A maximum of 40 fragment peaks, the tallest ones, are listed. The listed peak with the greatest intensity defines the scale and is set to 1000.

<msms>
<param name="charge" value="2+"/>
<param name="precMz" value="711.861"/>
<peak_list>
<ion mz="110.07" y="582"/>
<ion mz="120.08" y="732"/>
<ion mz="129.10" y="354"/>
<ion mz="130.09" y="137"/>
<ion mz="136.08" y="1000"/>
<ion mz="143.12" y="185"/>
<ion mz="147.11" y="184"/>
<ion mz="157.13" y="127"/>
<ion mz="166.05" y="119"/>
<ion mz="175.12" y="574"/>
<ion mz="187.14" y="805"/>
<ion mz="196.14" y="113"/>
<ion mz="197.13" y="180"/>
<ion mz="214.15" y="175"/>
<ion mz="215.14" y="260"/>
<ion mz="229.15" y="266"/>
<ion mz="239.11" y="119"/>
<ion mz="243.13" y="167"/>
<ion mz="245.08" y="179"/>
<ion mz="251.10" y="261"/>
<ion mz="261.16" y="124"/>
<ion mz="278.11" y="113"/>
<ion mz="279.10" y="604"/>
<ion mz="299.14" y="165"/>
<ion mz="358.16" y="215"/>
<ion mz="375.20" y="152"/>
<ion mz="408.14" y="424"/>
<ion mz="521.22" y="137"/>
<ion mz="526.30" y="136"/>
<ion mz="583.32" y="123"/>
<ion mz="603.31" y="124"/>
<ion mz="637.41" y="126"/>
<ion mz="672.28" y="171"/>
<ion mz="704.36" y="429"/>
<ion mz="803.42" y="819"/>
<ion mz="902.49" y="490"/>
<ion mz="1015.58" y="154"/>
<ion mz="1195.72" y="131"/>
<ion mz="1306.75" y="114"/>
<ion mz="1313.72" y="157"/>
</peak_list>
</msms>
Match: YDELVVTVEAER
P(correct): 0.99
Modified residues: none; Calculated monoisotopic mass: 1421.7038 Da; Intensity explained: 52%; Backbone bonds with an ion: 8 of 11; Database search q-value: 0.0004; Neutral mass: 1421.707 Da
Ion assignments: 136.08 [Y immonium], 175.12 [y(1)], 215.14 [int. EL-28], 243.13 [int. EL], 245.08 [int. DE], 251.10 [a(2)], 279.10 [b(2)], 358.16 [int. DEL], 375.20 [y(3)], 408.14 [b(3)], 521.22 [b(4)], 603.31 [y(5)], 704.36 [y(6)], 803.42 [y(7)], 902.49 [y(8)], 1015.58 [y(9)]

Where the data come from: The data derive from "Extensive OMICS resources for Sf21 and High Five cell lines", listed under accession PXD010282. The study covers Spodoptera frugiperda and Trichoplusia ni. Experimental condition: strain: Sf21; material: cells; extract: tryptic peptides, high pH reversed-phase prefractionated; method: MaxQuant Andromeda peak list, HCD FTMS. Peptides were generated by digestion with trypsin. Where isotope peaks gave a fragment's charge, it was converted to its singly charged m/z.